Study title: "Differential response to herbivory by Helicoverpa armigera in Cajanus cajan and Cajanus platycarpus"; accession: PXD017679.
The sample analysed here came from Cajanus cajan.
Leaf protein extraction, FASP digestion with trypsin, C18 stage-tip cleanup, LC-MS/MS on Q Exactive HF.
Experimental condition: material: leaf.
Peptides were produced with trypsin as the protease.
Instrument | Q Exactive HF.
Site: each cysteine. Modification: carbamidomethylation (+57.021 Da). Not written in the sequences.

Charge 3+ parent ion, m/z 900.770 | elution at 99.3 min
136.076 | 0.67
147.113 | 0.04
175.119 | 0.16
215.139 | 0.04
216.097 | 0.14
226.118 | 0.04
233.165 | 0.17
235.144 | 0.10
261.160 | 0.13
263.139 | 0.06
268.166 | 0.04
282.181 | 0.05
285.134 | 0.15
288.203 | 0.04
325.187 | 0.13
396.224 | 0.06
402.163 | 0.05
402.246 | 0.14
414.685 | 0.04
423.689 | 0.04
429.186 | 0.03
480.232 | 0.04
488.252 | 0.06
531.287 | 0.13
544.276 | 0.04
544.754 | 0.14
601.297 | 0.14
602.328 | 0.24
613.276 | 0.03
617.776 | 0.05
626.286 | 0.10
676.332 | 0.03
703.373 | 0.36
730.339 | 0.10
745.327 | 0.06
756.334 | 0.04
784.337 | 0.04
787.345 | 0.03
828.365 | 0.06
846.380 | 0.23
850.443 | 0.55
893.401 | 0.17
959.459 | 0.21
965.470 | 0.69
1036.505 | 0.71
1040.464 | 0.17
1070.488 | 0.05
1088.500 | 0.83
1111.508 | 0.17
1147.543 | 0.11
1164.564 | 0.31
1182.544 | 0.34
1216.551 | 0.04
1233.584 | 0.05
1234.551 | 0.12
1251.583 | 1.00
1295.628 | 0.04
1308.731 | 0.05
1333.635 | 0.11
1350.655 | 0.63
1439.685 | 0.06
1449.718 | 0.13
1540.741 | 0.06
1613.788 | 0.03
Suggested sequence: FHGSTTNTLEYVVSQADFTAENLR, 99%
Formula: C118H178N32O41 | Calculated mass: 2699.2827 Da | Matched intensity: 68% | Bonds covered: 17 of 23 | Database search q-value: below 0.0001 | Source protein: Transmembrane protein (KK1_017098, A0A151T699) | Position in protein: 175-198 | Organism: Cajanus cajan | Order not fixed by the main ion series: F1-H2, G3-S4, T5-N7, V12-S14
Fragment annotation: 1088.500: b10, 1036.505: y9, 965.470: y8, 136.076: immonium Y, 1350.655: p++, 850.443: y7, 703.373: y6, 1164.564: y10, 602.328: y5, 846.380: b8, 959.459: b9, 175.119: y1, 285.134: b2, 402.246: y3, 216.097: int. TN, 544.754: b10++, 531.287: y4, 1147.543: y10-NH3, 1333.635: y12-NH3, 235.144: int. YV-CO, 626.286: b11++, 263.139: int. YV, 828.365: b8-H2O, 745.327: b7, 617.776: b11-NH3++, 1233.584: y11-H2O, 402.163: int. SQAD, 1070.488: b10-H2O, 288.203: y2, 480.232: b9++, 215.139: int. TL, 414.685: b8-H2O++, 423.689: b8++, 429.186: b4, 613.276: b6-H2O